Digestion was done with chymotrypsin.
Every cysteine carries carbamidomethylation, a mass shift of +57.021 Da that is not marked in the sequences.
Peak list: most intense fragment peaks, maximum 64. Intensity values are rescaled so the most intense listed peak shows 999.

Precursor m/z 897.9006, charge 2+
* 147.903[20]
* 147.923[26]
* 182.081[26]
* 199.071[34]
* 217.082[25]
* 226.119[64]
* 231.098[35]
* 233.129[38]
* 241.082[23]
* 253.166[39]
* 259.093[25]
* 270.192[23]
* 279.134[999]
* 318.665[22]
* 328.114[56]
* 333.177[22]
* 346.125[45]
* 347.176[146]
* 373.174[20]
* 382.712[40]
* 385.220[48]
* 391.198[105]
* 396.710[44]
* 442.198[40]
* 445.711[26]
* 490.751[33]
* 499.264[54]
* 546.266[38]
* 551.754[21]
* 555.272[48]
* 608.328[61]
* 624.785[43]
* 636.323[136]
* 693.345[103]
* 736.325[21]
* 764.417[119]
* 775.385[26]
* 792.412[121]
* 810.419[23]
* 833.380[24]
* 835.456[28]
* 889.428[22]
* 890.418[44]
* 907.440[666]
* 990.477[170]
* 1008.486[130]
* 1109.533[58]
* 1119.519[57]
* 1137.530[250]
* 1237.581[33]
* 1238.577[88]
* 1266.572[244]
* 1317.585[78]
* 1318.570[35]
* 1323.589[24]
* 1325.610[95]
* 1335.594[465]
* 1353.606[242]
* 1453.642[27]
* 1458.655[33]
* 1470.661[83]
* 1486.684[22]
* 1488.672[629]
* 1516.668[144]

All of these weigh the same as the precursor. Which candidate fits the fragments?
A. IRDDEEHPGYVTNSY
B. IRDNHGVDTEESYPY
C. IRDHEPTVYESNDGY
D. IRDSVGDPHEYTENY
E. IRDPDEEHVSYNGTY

Which one? B, IRDNHGVDTEESYPY.

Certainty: 99%
Fragment matches:
279.13: y(2)+
907.44: b(8)+
1488.67: a(13)+
1335.59: b(12)-H2O+
1137.53: b(10)+
1266.57: b(11)+
1353.61: b(12)+
990.48: b(9)-H2O+
1516.67: b(13)+
636.32: b(5)+
1008.49: b(9)+
792.41: b(7)+
764.42: a(7)+
693.35: b(6)+
1325.61: a(12)+
1238.58: a(11)+
608.33: a(5)+
1109.53: a(10)+
1119.52: b(10)-H2O+
328.11: internal DTE-H2O
499.26: b(4)+
385.22: b(3)+
346.13: internal DTE
396.71: b(7)++
890.42: b(8)-NH3+
624.79: b(11)-H2O++
442.20: y(3)+
253.17: b(2)-NH3+
231.10: internal TE
199.07: internal DT-H2O
182.08: y(1)+
445.71: b(8)-NH3++
775.39: b(7)-NH3+
259.09: internal EE
217.08: internal DT
270.19: b(2)+
241.08: internal EE-H2O
889.43: b(8)-H2O+
373.17: internal GVDT